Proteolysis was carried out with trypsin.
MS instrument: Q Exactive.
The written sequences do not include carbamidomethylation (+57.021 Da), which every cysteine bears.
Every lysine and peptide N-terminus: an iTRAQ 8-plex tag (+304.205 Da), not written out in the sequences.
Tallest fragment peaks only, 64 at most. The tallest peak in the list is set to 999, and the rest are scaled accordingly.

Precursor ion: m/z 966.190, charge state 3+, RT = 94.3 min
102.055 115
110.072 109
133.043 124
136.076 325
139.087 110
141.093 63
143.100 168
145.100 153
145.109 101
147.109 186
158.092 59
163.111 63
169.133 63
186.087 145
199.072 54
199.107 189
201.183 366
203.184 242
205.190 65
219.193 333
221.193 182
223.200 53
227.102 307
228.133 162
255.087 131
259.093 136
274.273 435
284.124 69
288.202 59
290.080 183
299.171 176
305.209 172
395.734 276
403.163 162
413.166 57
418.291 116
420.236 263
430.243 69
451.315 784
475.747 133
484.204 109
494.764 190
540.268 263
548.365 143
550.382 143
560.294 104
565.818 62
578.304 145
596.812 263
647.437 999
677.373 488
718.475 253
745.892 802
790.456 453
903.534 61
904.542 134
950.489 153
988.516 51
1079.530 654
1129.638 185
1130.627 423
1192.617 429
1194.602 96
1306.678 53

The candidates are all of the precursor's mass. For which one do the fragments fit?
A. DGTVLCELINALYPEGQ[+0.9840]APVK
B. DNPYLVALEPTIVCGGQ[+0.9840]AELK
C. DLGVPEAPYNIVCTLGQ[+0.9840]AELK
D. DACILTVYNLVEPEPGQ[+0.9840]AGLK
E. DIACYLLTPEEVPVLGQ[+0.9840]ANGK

Answer: A

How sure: fairly high
Peak annotations: immonium E = 102.055; immonium C(cam) = 133.043; immonium Y = 136.076; int NA-28 = 158.092; int NA = 186.087; int PE-28 = 199.107; int PE = 227.102; int IN = 228.133; int PEG = 284.124; int CE = 290.080; int INA = 299.171; cleaved tag = 305.209; int LCE = 403.163; int PEGQ[+0.9840] = 413.166; b1 = 420.236; y1 = 451.315; int PEGQ[+0.9840]A = 484.204; y2 = 550.382; b3-18 = 560.294; y8(2+) = 565.818; b3 = 578.304; y3 = 647.437; b4 = 677.373; y4 = 718.475; b5 = 790.456; y6 = 904.542; b6 = 950.489; b7 = 1079.530; y8 = 1130.627; b8 = 1192.617